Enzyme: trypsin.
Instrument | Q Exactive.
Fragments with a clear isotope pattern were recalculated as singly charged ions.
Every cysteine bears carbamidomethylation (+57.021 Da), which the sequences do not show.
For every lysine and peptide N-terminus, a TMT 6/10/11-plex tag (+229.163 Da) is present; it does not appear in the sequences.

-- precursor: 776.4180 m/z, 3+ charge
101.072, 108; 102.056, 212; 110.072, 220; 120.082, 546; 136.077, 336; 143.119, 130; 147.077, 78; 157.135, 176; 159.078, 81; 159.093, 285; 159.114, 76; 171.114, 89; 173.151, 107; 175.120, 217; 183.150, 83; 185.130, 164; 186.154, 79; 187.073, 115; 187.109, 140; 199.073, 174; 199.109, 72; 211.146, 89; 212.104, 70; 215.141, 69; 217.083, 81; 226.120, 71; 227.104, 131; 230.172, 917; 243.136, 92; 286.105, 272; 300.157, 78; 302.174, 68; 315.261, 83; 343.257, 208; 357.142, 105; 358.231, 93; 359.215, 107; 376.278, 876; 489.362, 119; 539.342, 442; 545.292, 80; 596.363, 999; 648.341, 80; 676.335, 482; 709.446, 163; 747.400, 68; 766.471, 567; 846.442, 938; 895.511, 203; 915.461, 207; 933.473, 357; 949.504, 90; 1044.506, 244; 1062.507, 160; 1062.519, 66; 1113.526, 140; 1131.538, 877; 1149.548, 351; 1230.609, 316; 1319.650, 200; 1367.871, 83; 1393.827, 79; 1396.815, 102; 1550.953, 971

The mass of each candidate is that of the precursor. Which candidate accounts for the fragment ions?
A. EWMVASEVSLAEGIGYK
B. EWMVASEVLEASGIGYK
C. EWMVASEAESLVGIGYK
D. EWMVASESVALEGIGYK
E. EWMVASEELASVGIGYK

Answer: D

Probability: 0.99
Ions assigned: 376.278 = y1 +K, 539.342 = y2 +Y, 596.363 = y3 +G, 709.446 = y4 +I, 766.471 = y5 +G, 895.511 = y6 +E, 359.215 = b1 +E, 545.292 = b2 +W, 676.335 = b3 +M, 846.442 = b5 +VA, 933.473 = b6 +S, 1062.507 = b7 +E, 1149.548 = b8 +S, 1319.650 = b10 +VA, 915.461 = b6-H2O, 1044.506 = b7-H2O, 1131.538 = b8-H2O, 1230.609 = b9-H2O, 648.341 = a3, 143.119 = VA-CO internal, 157.135 = AL-CO internal, 159.078 = AS internal, 159.114 = SV-CO internal, 171.114 = VA internal, 185.130 = AL internal, 187.073 = EG internal, 187.109 = SV internal, 199.073 = SE-H2O internal, 215.141 = LE-CO internal, 217.083 = SE internal, 243.136 = LE internal, 300.157 = LEG internal, 102.056 = imm(E), 136.077 = imm(Y), 159.093 = imm(W), 230.172 = cleaved tag